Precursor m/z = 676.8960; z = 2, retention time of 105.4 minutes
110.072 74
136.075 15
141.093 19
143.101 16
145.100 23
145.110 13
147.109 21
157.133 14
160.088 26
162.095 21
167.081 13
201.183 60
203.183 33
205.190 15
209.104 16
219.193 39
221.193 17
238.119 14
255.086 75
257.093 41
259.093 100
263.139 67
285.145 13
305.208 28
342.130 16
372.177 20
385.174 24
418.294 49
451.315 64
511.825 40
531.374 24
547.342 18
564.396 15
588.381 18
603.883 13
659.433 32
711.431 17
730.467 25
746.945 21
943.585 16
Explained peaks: 263.139 = y2, 305.208 = tag ion, 418.294 = b1, 531.374 = b2, 659.433 = b3, 730.467 = b4, 943.585 = b6
Leading candidate: [iTRAQ8plex]-ILQAVNFPF
Reliability: 99%
Mods: an iTRAQ 8-plex tag on the N-terminus; Precursor mass error: -2.4 ppm; Backbone bonds with an ion: 6 of 8; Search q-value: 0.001; Specificity: one end was not made by the enzyme; Residues whose order the peaks leave open: V5-N6, P8-F9

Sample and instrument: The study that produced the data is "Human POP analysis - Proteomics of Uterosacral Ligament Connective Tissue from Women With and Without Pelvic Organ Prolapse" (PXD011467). This one is from Homo sapiens. Sample details: material: uterosacral ligament connective tissue. The sample was digested using trypsin. Spectrometer: Q Exactive.